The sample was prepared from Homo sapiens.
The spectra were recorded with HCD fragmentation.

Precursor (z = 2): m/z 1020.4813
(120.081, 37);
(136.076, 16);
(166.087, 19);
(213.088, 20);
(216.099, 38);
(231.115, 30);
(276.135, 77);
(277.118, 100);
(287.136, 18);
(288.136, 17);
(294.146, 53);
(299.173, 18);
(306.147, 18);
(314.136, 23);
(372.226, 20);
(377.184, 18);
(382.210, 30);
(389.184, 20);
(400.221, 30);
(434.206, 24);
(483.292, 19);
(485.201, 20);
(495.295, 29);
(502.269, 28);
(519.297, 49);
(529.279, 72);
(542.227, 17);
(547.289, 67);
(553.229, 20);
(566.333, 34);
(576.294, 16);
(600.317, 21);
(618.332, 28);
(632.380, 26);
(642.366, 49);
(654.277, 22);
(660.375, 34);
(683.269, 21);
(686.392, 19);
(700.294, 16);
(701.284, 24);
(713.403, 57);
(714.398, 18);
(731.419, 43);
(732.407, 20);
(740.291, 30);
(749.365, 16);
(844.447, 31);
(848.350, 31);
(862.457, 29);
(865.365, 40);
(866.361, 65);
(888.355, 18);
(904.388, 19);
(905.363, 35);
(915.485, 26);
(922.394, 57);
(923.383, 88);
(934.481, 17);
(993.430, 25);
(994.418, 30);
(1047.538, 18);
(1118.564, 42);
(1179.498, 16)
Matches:
#1 FTGAGILAMANAGPDTNGSQF, probability 0.99
Modified residues: none
Chemical formula: C88H134N24O30S
Calculated monoisotopic mass: 2038.9418 Da
Explained intensity: 63%
Bond coverage: 12 of 20
Source protein: Peptidyl-prolyl cis-trans isomerase-like 1 (PPIL1, Q9Y3C6)
Position in protein: 92-112
Protein's organism: Homo sapiens
Precursor neutral mass: 2038.948 Da
Order taken from the database: F1-G3, A10-N11, P14-S19
Assigned peaks: imm. F = 120.081, y1 = 166.087, int(PD) = 213.088, int(TN) = 216.099, b2-H2O = 231.115, y2-H2O = 276.135, y2-NH3 = 277.118, int(TGAG) = 287.136, b3-H2O = 288.136, y2 = 294.146, int(GAGI) = 299.173, b3 = 306.147, int(PDT) = 314.136, b4 = 377.184, b5 = 434.206, int(PDTNG) = 485.201, a6 = 519.297, b6-H2O = 529.279, b6 = 547.289, a7 = 632.380, b7-H2O = 642.366, b7 = 660.375, b8-H2O = 713.403, b8 = 731.419, b9-H2O = 844.447, y8-NH3 = 848.350, b9 = 862.457, y8 = 865.365, y9-H2O = 904.388, y9-NH3 = 905.363, b10-H2O = 915.485, y9 = 922.394, y10 = 993.430, b11 = 1047.538, b12 = 1118.564